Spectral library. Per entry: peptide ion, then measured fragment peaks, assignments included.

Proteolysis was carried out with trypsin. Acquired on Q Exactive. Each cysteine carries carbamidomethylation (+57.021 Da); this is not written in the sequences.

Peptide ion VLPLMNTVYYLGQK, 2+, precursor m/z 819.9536
120.081|37
129.103|19 = y1-H2O
130.087|9 = y1-NH3
136.076|17 = immonium Y
147.113|16 = y1
175.119|17
183.149|63
185.165|28 = a2
187.072|10
199.250|20
201.124|9
211.145|58
213.160|9 = b2
223.156|26
235.108|65
246.157|8
251.151|12
263.103|33
272.161|12
310.214|8 = b3
317.176|19
325.188|8
332.193|22 = y3
334.142|14
389.647|7
389.689|11
389.716|8
431.143|11
445.278|18 = y4
456.229|7 = PLMN internal
475.264|19
539.268|7
567.363|7
608.343|23 = y5
645.369|71
666.429|8
694.428|27
713.875|16 = y12++
771.405|53 = y6
823.413|11
831.448|100
870.475|21 = y7
880.505|23
944.534|46
971.521|17 = y8
993.595|7
1018.495|7
1034.535|7
1059.556|13
1060.558|38
1068.547|7 = y9-NH3
1085.567|55 = y9
1189.598|14
1199.591|19
1216.605|92 = y10
1304.633|26
1329.688|36 = y11
1375.677|7
1388.744|8
1426.740|14 = y12
1557.706|7
1558.434|11
1558.787|27
1558.965|9
ID confidence: confident

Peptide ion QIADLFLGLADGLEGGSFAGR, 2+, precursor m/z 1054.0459
120.081|3 = immonium F
158.092|1 = y1-NH3
159.077|2 = AD-CO internal
175.119|5 = y1
187.072|9 = AD internal
197.129|5
201.124|2
215.114|1 = y2-NH3
225.124|6 = b2-NH3
232.140|8 = y2
233.165|2 = LF-CO internal
254.150|2
261.160|1 = LF internal
296.161|9 = b3-NH3
300.157|6 = IAD internal
303.178|5 = y3
318.182|2 = FLG internal
365.184|8
383.193|6
401.219|2
411.188|100 = b4-NH3
450.247|3 = y4
496.278|23
524.272|62 = b5-NH3
537.277|3 = y5
594.298|3 = y6
625.333|1
626.338|2
651.321|28 = y7
653.330|1
671.340|26 = b6-NH3
780.364|18 = y8
784.422|6 = b7-NH3
841.444|10 = b8-NH3
893.439|4 = y9
950.473|53 = y10
952.469|5
1047.496|1 = y11-H2O
1048.464|1 = y11-NH3
1065.495|30 = y11
1136.533|44 = y12
1138.529|5
1249.622|8 = y13
1250.600|4
1288.633|3 = y14-H2O
1289.618|2 = y14-NH3
1306.642|86 = y14
1309.630|2
1401.706|3 = y15-H2O
1419.722|30 = y15
1421.711|5
1566.788|8 = y16
1567.772|8
1804.339|1
2031.797|1
ID confidence: confident

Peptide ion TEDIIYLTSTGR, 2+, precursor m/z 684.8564
101.071|13
102.055|11 = immonium E
104.053|52
110.072|43
111.992|13
120.081|55
129.103|53
130.087|38
136.076|81 = immonium Y
142.123|35
147.113|59
159.091|12
175.121|8 = y1
183.113|43
185.165|9
187.144|36
197.128|10
201.124|100
203.103|39 = a2
214.119|12
219.080|23
229.118|76
231.098|33 = b2
244.129|8
246.092|14
247.075|13
262.140|46
269.088|13
286.114|21
292.164|9
301.129|10
310.176|39
334.104|10
342.204|17 = DII internal
343.138|16
346.124|96 = b3
359.027|16
359.155|16
361.012|9
362.161|10
376.183|76
398.152|11
423.263|15
431.124|9
447.970|14
486.512|9
507.220|17
521.266|9 = y5
534.832|10
539.289|15
562.259|27
603.291|13
634.348|34 = y6
676.302|16
797.406|55 = y7
877.355|12
894.376|26
910.495|79 = y8
1009.396|12
1022.322|13
1107.588|16
1138.589|21 = y10
1289.201|18
1298.495|15
ID confidence: confident